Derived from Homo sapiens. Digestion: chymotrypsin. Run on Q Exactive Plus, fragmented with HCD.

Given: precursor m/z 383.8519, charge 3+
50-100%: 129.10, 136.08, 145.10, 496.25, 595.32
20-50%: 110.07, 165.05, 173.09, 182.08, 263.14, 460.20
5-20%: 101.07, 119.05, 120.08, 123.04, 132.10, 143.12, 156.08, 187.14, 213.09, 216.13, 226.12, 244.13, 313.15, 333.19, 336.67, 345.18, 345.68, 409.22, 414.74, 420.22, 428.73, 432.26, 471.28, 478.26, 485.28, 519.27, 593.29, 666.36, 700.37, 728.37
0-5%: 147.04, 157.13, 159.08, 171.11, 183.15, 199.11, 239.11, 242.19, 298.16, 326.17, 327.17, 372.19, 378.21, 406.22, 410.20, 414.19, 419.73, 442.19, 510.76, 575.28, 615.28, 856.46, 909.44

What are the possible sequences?
* KDTDPDSKPF (0.99)

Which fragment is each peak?
y2 at 263.14, y4 at 478.26, y5 at 593.29, y6²⁺ at 345.68, b2 at 244.13, b3 at 345.18, b3²⁺ at 173.09, b4 at 460.20, y5-H2O at 575.28, y6-H2O²⁺ at 336.67, b2-H2O at 226.12, b3-H2O at 327.17, b4-H2O at 442.19, a2 at 216.13, Imm-F at 120.08